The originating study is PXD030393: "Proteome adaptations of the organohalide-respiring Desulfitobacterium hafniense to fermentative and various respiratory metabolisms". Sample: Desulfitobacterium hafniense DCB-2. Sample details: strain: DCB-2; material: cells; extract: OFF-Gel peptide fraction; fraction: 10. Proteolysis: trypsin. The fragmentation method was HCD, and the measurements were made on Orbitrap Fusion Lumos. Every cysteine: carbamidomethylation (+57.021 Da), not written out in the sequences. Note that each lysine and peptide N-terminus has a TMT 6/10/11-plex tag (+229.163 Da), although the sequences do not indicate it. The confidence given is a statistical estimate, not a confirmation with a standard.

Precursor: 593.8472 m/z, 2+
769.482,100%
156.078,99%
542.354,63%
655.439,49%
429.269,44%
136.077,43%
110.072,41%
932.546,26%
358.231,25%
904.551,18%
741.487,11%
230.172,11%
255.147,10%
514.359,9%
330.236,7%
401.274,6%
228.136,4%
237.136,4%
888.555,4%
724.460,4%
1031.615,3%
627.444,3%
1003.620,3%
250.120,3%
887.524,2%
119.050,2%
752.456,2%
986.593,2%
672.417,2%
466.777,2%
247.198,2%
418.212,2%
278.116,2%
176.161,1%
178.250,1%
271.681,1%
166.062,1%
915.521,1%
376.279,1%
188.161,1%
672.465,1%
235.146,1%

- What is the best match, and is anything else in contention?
  QALLNYVH (prob. 0.99)

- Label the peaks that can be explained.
  y1 = 156.078; y2 = 255.147; y3 = 418.212; b1 = 358.231; b2 = 429.269; b3 = 542.354; b4 = 655.439; b5 = 769.482; b6 = 932.546; b7 = 1031.615; y2-H2O = 237.136; b5-NH3 = 752.456; b6-NH3 = 915.521; a1 = 330.236; a2 = 401.274; a3 = 514.359; a4 = 627.444; a5 = 741.487; a6 = 904.551; a7 = 1003.620; int. LN = 228.136; int. NY-CO = 250.120; int. NY = 278.116; imm. H = 110.072; imm. Y = 136.077; tag ion = 230.172